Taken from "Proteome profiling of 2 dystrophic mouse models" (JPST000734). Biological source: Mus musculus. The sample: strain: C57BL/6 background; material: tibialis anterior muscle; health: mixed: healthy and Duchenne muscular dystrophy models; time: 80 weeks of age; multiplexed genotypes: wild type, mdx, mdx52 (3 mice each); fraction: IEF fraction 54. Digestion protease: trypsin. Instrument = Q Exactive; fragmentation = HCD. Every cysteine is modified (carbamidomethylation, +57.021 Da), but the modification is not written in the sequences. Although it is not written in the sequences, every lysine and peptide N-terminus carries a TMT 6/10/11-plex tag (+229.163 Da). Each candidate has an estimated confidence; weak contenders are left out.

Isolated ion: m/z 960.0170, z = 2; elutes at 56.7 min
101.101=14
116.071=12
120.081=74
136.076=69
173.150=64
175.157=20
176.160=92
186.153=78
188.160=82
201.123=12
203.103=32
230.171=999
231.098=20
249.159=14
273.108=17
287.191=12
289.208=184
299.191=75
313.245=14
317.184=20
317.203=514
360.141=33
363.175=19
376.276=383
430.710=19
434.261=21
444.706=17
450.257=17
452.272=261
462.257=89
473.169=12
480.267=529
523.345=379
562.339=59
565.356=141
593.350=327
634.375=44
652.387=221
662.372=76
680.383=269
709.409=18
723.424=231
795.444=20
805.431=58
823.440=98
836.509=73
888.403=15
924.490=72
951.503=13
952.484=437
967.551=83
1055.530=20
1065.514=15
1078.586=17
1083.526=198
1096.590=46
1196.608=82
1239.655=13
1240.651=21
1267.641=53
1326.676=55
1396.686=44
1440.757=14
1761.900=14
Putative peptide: SYLSE(me)EMIAEFK [90%]
Molecular formula: C82[13C]8H141N15[15N]2O26S
Theoretical neutral mass: 1918.0163 Da
Precursor mass error: +1.6 ppm
Share of listed intensity explained: 89%
Protein: Troponin C, skeletal muscle (Tnnc2, P20801)
Observed mass: 1918.019 Da
Annotation:
120.081: immonium F
136.076: immonium Y
201.123: int LS
203.103: int SE(me)-28
230.171: cleaved tag
231.098: int SE(me)
273.108: int E(me)E
289.208: a1
317.203: b1
360.141: int SE(me)E
376.276: y1
452.272: a2
462.257: b2-18
480.267: b2
523.345: y2
565.356: a3
593.350: b3
634.375: y3-18
652.387: y3
662.372: b4-18
680.383: b4
723.424: y4
795.444: a5
805.431: b5-18
823.440: b5
836.509: y5
924.490: a6
951.503: parent-17(2+)
952.484: b6
967.551: y6
1055.530: a7
1065.514: b7-18
1078.586: y7-18
1083.526: b7
1096.590: y7
1196.608: b8
1239.655: y8
1267.641: b9
1326.676: y9
1396.686: b10